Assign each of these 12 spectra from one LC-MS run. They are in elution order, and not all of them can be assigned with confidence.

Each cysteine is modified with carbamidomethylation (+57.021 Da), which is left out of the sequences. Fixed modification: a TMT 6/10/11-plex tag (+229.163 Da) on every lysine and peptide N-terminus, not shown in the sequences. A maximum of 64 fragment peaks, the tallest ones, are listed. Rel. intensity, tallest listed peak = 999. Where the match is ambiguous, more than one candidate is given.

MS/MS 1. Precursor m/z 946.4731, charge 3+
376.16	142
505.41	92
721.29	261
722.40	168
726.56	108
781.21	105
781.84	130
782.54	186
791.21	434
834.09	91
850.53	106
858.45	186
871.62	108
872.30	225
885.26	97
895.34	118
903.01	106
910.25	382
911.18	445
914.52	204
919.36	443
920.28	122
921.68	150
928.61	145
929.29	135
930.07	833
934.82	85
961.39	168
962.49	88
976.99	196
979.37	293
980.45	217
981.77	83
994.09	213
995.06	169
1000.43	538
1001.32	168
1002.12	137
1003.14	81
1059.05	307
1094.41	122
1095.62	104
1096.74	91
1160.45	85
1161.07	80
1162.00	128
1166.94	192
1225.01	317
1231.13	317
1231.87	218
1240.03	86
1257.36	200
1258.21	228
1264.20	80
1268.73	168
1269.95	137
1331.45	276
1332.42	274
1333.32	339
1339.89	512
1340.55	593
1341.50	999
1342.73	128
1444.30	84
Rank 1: AAQQQEDQEQ[Deamidated]KDEESEEK
Probability correct: 80%
Other possibilities: AAQQQEDQ[Deamidated]EQKDEESEEK, probability 10%; AAQQQEDQEQKDEESEEK isolated at M+1, probability 10%
Ion assignments (first sequence): b12²⁺ at 930.07, b7 at 1000.43, y11²⁺ at 919.36, y9²⁺ at 791.21, b14²⁺ at 1059.05, y6 at 979.37, y4 at 721.29, b11²⁺ at 872.30, b17²⁺ at 1231.87, y6 13C at 980.45, b9 at 1257.36, y12²⁺ at 976.99, b16²⁺ at 1166.94, y6-H2O at 961.39, b7 13C at 1001.32, y1 at 376.16, y7 at 1094.41, y8²⁺ at 726.56, y5 at 850.53, b6 at 885.26, y2 at 505.41, y6-H2O 13C at 962.49

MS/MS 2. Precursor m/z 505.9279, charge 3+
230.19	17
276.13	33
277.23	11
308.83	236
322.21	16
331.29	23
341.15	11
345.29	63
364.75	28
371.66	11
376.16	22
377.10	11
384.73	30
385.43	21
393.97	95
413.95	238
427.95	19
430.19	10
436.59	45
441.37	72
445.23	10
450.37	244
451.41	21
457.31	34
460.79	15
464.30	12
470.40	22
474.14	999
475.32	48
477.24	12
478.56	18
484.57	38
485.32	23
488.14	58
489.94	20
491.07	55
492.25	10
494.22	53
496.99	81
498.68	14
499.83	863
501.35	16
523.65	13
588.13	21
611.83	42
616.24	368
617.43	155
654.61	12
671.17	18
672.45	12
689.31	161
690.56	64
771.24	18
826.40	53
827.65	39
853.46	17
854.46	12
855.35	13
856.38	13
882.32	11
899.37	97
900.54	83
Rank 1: DENTPIPQDTR isolated at M+1
Probability correct: 99%
Other possibilities: nothing close
Formula: C60[13C]4H104N17[15N]O24
Ion assignments: b2 at 474.14, precursor-H2O³⁺ at 499.83, y5 at 616.24, b6²⁺ at 450.37, y7²⁺ at 413.95, y5²⁺ at 308.83, b4 at 689.31, y5 13C at 617.43, b6 at 899.37, b5²⁺ at 393.97, b6-H2O²⁺ at 441.37, y7 at 826.40, b2 13C at 475.32, y2 at 276.13, b5-H2O²⁺ at 384.73, b3 at 588.13

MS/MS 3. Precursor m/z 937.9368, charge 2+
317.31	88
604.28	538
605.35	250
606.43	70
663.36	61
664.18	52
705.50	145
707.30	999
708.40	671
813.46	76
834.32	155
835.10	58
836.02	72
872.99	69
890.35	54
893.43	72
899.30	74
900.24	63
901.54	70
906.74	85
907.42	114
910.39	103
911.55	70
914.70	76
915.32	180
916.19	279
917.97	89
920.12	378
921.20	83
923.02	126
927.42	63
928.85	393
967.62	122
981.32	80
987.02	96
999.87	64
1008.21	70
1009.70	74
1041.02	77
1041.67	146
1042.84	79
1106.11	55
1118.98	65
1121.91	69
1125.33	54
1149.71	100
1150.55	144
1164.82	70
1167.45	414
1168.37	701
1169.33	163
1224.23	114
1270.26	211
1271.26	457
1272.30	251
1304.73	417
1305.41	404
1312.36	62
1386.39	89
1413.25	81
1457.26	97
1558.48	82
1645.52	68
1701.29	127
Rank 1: STADTEFADGSTTGER isolated at M+1
Probability correct: 85%
Other possibilities: nothing close
Formula: C73[13C]4H121N20[15N]O33
Ion assignments: y7 at 707.30, b4 at 604.28, b9 at 1167.45, b4 13C at 605.35, y12 at 1270.26, b6 at 834.32, b5 at 705.50, b1 at 317.31, b7 at 981.32, y9 at 893.43

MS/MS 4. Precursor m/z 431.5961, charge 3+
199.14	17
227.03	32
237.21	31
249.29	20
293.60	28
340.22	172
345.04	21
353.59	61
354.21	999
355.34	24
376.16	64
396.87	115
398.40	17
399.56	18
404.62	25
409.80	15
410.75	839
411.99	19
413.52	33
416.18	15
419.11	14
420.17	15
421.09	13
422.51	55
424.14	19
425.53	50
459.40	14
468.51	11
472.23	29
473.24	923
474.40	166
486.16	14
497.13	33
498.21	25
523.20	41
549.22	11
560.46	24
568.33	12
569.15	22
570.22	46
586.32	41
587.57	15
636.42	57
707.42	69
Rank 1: N[Deamidated]GAPHLPK
Probability correct: 98%
Other possibilities: nothing close
Formula: C53[13C]8H99N13[15N]2O15; Precursor mass error: +0.8 ppm
Ion assignments: b5²⁺ at 354.21, y2 at 473.24, y5²⁺ or b6²⁺ at 410.75, y2 13C at 474.40, b5 at 707.42, y1 at 376.16, b4 at 570.22, y3 at 586.32, y3²⁺ at 293.60

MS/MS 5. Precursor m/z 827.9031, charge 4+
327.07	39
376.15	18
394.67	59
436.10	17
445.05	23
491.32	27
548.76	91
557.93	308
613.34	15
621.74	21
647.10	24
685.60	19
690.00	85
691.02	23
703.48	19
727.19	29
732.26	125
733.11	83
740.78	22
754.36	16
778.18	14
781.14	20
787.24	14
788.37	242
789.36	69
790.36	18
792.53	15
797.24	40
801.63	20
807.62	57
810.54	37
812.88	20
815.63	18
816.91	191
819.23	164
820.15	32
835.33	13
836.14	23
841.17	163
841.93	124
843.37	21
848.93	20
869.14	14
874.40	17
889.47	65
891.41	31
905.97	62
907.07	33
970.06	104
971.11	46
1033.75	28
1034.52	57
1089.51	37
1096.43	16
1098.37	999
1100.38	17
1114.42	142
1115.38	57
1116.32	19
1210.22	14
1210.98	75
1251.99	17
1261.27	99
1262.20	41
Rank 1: MQVDQEEPHTEEQQQQPQTPAEN[Deamidated]K
Probability correct: 98%
Other possibilities: nothing close
Formula: C132[13C]8H220N36[15N]2O52S; Precursor mass error: +5.0 ppm
Ion assignments: b16²⁺ at 1098.37, y8²⁺ at 557.93, y5 at 788.37, y8 at 1114.42, b14²⁺ at 970.06, b19²⁺ at 1261.27, y5 13C at 789.36, y6 at 889.47, b13²⁺ at 905.97, y5²⁺ at 394.67, y8 13C at 1115.38, b7 at 1089.51, y2 at 491.32, y9²⁺ at 621.74

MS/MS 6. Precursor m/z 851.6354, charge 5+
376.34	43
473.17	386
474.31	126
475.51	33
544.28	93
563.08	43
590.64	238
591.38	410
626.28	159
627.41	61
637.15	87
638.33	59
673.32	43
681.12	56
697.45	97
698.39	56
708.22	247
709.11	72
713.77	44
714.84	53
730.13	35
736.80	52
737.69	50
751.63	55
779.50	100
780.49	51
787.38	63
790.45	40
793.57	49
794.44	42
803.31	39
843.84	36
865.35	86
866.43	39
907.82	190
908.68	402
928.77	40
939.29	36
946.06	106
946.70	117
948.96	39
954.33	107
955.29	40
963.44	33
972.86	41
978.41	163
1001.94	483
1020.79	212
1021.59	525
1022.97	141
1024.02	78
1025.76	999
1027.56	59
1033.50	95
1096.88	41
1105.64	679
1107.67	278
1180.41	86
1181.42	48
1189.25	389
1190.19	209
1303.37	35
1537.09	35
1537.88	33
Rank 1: AEPEKSEGAAEEQPEPAPAPEQEAAAPGPAAGGEAPK isolated at M+1
Probability correct: 85%
Other possibilities: nothing close
Formula: C175[13C]12H293N44[15N]3O65
Ion assignments: b19²⁺ at 1189.25, y2 at 473.17, b13²⁺ at 907.82, y12²⁺ at 626.28, y20²⁺ at 1022.97, y2 13C at 474.31, b11²⁺ at 779.50, y14²⁺ at 697.45, y3 at 544.28, y11 or b19-H2O²⁺ at 1180.41, y6 at 787.38, b10²⁺ at 714.84, y4 at 673.32, y1 at 376.34, y18²⁺ at 939.29

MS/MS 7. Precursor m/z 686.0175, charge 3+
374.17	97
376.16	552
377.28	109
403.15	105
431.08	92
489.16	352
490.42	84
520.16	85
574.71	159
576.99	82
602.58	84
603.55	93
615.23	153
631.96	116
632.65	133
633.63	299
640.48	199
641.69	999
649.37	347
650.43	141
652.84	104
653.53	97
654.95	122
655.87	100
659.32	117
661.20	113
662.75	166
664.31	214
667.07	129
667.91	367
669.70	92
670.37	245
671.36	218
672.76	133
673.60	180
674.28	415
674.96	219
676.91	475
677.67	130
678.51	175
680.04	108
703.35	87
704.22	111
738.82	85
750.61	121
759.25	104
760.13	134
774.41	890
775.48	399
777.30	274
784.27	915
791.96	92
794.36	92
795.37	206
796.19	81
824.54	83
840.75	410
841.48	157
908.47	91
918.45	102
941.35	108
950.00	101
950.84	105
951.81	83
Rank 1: TVNTEPEM[Oxidation]MQCLK isolated at M+1
Probability correct: 85%
Other possibilities: TVNTEPEMM[Oxidation]QCLK isolated at M+1, probability 5%; TVN[Deamidated]TEPEM[Oxidation]MQCLK, probability 5%
Formula: C80[13C]8H149N19[15N]2O28S3
Ion assignments (first sequence): y8²⁺ at 641.69, b11²⁺ at 784.27, b5 at 774.41, y1 at 376.16, b12²⁺ at 840.75, b5 13C at 775.48, y2 at 489.16, y3 at 649.37, y4 at 777.30, y3 13C at 650.43, y1 13C at 377.28, y5 at 908.47

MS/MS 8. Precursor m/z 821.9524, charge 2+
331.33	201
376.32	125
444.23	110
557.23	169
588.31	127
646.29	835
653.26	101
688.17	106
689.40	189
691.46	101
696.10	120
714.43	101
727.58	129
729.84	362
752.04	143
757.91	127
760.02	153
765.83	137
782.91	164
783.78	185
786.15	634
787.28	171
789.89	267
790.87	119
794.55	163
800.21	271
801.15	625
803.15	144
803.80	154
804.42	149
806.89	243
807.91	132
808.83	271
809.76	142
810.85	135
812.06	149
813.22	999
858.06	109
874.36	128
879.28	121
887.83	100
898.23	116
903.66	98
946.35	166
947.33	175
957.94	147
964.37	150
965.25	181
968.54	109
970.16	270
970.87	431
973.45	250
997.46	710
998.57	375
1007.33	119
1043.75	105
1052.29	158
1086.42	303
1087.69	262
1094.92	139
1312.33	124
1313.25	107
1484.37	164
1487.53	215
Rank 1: TLSDNVNLPQ[Deamidated]GVR
Probability correct: 85%
Other possibilities: nothing close
Formula: C67[13C]4H120N19[15N]O24; Precursor mass error: +0.8 ppm
Ion assignments: precursor-H2O²⁺ at 813.22, b4 at 646.29, y9 at 997.46, y9 13C at 998.57, b8 at 1086.42, b7 at 973.45, y5 at 557.23, b2 at 444.23, y6-NH3 at 653.26

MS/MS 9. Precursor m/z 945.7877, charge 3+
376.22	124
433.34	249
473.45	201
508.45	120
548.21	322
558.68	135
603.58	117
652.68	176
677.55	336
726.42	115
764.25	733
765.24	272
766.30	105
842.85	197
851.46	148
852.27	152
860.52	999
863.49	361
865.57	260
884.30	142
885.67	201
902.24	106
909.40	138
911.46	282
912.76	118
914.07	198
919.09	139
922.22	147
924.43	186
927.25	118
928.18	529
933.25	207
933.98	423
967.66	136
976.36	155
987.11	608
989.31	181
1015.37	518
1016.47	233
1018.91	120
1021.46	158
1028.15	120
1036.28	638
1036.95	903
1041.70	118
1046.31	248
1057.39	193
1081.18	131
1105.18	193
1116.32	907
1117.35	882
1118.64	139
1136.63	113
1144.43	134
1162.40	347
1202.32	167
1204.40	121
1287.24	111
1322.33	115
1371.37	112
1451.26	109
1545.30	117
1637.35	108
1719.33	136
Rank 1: GDAFTYMTPSASSQGNQVSEN[Deamidated]GK
Probability correct: 99%
Other possibilities: nothing close
Formula: C114[13C]8H189N29[15N]2O44S; Precursor mass error: -0.8 ppm
Ion assignments: y15²⁺ at 860.52, b8 at 1116.32, b18²⁺ at 1036.95, y5 at 764.25, b17²⁺ at 987.11, b7 at 1015.37, y6 at 863.49, y9 at 1162.40, y4 or b11-H2O²⁺ at 677.55, y3 at 548.21, y5 13C at 765.24, y2 at 433.34, b7 13C at 1016.47, b16-H2O²⁺ at 914.07, b21²⁺ at 1202.32, y17²⁺ at 976.36, y15-H2O²⁺ at 851.46, b6 at 884.30, b20²⁺ or y9-H2O at 1144.43, y1 at 376.22, b11 at 1371.37

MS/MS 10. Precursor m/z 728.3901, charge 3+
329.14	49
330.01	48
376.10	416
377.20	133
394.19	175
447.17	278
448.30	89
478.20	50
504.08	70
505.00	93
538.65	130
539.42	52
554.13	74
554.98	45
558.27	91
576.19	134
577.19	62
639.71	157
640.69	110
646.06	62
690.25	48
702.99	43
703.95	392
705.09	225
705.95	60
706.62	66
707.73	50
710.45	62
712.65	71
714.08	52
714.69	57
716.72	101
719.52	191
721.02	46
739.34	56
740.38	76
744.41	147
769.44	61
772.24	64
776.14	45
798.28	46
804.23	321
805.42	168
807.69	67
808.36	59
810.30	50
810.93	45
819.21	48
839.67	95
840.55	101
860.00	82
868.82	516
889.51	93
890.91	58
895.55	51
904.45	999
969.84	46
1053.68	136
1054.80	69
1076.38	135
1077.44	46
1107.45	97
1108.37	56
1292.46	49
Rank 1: M[Oxidation]QDGNVDASQ[Deamidated]SKAK
Probability correct: 45%
Other possibilities: M[Oxidation]QDGN[Deamidated]VDASQSKAK, probability 25%; M[Oxidation]Q[Deamidated]DGNVDASQSKAK, probability 10%
Localization is not certain.
Ion assignments (first sequence): b13²⁺ at 904.45, b12²⁺ at 868.82, y1 at 376.10, y3 at 804.23, y2 at 447.17, y3 13C at 805.42, b8 at 1076.38, y1 13C at 377.20, b8²⁺ at 538.65, y6 at 1107.45, y12²⁺ at 839.67, b2 at 505.00, y2 13C at 448.30, b12-H2O²⁺ at 860.00, y6 13C at 1108.37, b10 at 1292.46, b11²⁺ at 690.25, b8 13C at 1077.44

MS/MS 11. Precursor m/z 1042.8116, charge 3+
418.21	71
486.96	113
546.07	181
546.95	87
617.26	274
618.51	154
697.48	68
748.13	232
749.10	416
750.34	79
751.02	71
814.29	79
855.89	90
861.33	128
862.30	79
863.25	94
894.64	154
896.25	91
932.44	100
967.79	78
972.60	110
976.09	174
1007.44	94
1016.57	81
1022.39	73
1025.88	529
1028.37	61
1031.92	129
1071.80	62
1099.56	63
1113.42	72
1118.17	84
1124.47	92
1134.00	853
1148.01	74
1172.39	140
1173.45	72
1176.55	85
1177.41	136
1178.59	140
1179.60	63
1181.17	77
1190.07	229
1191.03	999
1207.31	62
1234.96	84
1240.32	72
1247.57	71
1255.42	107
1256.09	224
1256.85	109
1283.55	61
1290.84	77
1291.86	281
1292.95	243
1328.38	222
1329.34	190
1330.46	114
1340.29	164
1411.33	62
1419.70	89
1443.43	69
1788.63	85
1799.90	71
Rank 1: QEPLGSDSEGVN[Deamidated]CLAYDEAIMAQQDR
Probability correct: 35%
Other possibilities: nothing close
Ion assignments: b19²⁺ at 1134.00, y5 at 617.26, y6 at 748.13, b20²⁺ at 1190.07, b11 at 1328.38, b11 13C at 1329.34, y4 at 546.07, b16²⁺ at 976.09, b15²⁺ at 894.64, b9 at 1172.39, y7 at 861.33, b2 at 486.96, b21²⁺ at 1255.42, y8 at 932.44, b19-H2O²⁺ at 1124.47, y4 13C at 546.95, y10 at 1176.55, y7 13C at 862.30, b22²⁺ at 1290.84, b9 13C at 1173.45, y3 at 418.21, b12 at 1443.43, b4 at 697.48

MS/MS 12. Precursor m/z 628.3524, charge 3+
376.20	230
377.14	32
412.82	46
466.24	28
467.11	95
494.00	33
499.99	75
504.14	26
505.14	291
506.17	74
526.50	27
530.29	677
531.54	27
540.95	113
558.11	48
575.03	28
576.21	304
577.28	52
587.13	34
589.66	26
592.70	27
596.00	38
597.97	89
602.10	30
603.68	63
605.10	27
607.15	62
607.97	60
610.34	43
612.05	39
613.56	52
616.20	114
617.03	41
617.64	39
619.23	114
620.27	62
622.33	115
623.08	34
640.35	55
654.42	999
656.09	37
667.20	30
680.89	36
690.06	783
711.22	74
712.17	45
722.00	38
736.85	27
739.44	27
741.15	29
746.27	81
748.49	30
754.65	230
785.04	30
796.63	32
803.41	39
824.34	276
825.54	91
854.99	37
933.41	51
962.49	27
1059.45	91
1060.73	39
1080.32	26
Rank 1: YNLQNAFNLAEK
Probability correct: 99%
Other possibilities: nothing close
Formula: C80[13C]8H137N19[15N]2O24; Precursor mass error: -0.0 ppm
Ion assignments: b9²⁺ at 654.42, b10²⁺ at 690.06, y3 at 576.21, y2 at 505.14, y1 at 376.20, b11²⁺ at 754.65, precursor-H2O³⁺ at 622.33, b7²⁺ at 540.95, b8²⁺ at 597.97, y11²⁺ at 746.27, y2 13C at 506.17, y3 13C at 577.28, b6 at 933.41, y5 at 803.41, y1 13C at 377.14

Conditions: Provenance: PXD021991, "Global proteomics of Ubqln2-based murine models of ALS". The study covers Homo sapiens and Mus musculus. Urea lysis, reduction/alkylation, methanol-chloroform precipitation, LysC/trypsin digestion, TMT10-plex labelling, basic-pH reversed-phase fractionation (12 fractions), nanoLC C18 with SPS-MS3 on an Orbitrap Fusion. Sample details: material: hippocampus; tmt channels: Ubqln2 knockout and wild type littermates mixed; method: TMT10-plex SPS-MS3, Orbitrap Fusion; fraction: 4. Protease: trypsin. The spectra were recorded with CID fragmentation. MS2 resolution: low (0.5 m/z tolerance).